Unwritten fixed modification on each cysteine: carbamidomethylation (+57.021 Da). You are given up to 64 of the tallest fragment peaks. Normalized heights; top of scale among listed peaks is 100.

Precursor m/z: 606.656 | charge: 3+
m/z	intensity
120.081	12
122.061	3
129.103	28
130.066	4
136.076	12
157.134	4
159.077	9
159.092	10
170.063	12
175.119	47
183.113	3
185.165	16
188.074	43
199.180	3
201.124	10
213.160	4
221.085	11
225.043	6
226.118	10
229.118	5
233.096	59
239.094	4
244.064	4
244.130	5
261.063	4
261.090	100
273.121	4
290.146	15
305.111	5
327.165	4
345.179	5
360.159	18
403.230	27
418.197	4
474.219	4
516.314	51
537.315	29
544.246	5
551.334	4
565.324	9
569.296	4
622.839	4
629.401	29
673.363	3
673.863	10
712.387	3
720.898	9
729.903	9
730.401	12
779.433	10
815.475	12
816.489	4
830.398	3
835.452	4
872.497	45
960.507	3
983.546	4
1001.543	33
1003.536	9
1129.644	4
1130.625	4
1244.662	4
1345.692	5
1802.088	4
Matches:
* MEVLTDKEGWILIDR, probability 99%
Source protein: BTB/POZ domain-containing adapter for CUL3-mediated RhoA degradation protein 2 (TNFAIP1, Q13829) | Residues: 61-75 | Taxon: Homo sapiens | Measured neutral mass: 1816.946 Da | Residues the ladder does not order: M1-E2
Identified fragments: y1 (175.12), y2 (290.15), y3 (403.23), y4 (516.31), y5 (629.40), y6 (815.48), y7 (872.50), y8 (1001.54), y9 (1129.64), y9 2+ (565.32), y10 (1244.66), y10 2+ (622.84), y11 (1345.69), y11 2+ (673.36), y12 2+ (729.90), y13 2+ (779.43), b2 (261.09), b3 (360.16), y2-NH3 (273.12), y8-H2O (983.55), y12-H2O 2+ (720.90), y14-NH3 2+ (835.45), a2 (233.10), int VL-CO (185.17), int EV-CO (201.12), int VL (213.16), int EV (229.12), int DK (244.13), int TDK-H2O (327.17), int TDK (345.18), int TDKE (474.22), imm. W (159.09), y12 2+ isotope (730.40)

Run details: Species: Homo sapiens. Cleavage enzyme: trypsin. Precursors were fragmented using HCD.